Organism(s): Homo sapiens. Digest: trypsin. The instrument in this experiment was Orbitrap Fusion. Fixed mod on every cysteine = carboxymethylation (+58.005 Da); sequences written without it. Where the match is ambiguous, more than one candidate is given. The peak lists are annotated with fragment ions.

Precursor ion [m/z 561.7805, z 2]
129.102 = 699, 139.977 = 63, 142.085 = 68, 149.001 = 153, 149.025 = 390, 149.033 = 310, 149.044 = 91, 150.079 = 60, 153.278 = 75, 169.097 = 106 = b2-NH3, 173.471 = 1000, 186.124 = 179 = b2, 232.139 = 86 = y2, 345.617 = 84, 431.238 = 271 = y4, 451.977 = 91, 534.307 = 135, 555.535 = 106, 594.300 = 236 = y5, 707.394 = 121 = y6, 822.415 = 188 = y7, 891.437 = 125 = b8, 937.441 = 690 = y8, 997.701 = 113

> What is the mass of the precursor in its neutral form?
M = (m/z − 1.00728) × 2 = 1121.546 Da.

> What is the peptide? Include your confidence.
1. GKDS(fo)LYAQGR (90%)

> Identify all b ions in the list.
b2 and b8.

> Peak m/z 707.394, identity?
Peak m/z 707.394 -> y6: the last 6 residues (LYAQGR), charge 1+.

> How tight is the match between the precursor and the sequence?
We calculate m/z 561.7805, so the error is -0.1 ppm.

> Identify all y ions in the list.
y2, y4, y5, y6, y7 and y8.